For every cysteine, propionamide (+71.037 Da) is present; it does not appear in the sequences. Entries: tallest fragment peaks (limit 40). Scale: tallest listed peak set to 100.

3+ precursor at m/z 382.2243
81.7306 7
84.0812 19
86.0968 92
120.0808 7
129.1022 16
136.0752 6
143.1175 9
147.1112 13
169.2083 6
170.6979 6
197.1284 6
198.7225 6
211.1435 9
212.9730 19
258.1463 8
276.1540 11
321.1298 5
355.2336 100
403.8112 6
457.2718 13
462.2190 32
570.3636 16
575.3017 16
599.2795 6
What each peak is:
147.1112	y1 +K
276.1540	y2 +E
462.2190	y4 +GE
575.3017	y5 +L
457.2718	b5
570.3636	b6 +L
129.1022	y1-H2O
258.1463	y2-H2O
84.0812	imm. K-NH3
86.0968	imm. L/I
Peptide candidates:
  KAAVSLLGEEK (prob. 0.99)
Mods: none; Elemental formula: C50H89N13O17; Error: +1.0 ppm; Protein match: Receptor expression-enhancing protein 5 (REEP5, Q29RM3); Residues: 176-186; Order not shown by the fragments: K1-S5, G8-E9

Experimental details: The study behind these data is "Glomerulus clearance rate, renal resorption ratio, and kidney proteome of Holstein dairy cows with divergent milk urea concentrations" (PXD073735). organism=Bos taurus. Recorded for this sample: strain: German Holstein; material: kidney cortex and medulla; medium: total mixed ration, 15% crude protein. Proteolysis was carried out with trypsin. Spectra were acquired on Q Exactive HF.